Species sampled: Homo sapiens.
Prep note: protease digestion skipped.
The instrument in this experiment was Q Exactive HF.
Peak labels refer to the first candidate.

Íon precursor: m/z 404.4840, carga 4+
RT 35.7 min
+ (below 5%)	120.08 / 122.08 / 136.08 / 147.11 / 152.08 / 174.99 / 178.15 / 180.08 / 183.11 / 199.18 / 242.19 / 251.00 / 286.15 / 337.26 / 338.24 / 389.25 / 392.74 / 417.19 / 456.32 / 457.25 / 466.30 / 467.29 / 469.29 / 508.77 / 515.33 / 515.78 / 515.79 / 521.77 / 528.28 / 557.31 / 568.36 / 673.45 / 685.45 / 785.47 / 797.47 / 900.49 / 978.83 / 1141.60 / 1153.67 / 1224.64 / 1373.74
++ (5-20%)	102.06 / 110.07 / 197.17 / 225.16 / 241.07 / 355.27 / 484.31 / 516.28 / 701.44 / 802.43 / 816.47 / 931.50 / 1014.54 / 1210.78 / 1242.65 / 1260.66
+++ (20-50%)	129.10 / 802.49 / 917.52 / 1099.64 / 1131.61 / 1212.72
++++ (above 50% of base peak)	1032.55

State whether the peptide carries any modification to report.
The answer is no.

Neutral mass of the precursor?
1613.907 Da, obtained as 4 × (m/z − 1.00728).

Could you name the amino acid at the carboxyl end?
T (threonine).

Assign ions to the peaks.
102.06 = y1-18; 225.16 = b2-17; 242.19 = b2; 286.15 = internal ER; 337.26 = b3-18; 338.24 = b3-17; 355.27 = b3; 389.25 = y3; 392.74 = y6-18^2; 456.32 = a4; 466.30 = b4-18; 467.29 = b4-17; 484.31 = b4; 557.31 = y9-18^2; 673.45 = y5; 785.47 = y6-17; 802.49 = y6; 900.49 = y7-17; 917.52 = y7; 1014.54 = y8-18; 1032.55 = y8; 1131.61 = y9; 1242.65 = y10-18; 1260.66 = y10; 1373.74 = y11

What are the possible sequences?
KLIEVDDERKLRT
How sure: firm

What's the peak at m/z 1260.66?
That peak, m/z 1260.66, is y10: the last 10 residues (EVDDERKLRT), charge 1+.

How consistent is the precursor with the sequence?
We calculate m/z 404.4848, so the error is -2.0 ppm.

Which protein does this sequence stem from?
Small ribosomal subunit protein eS6 (RPS6, P62753), residues 14 to 26.

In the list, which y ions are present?
y3, y5, y6, y7, y8, y9, y10 and y11.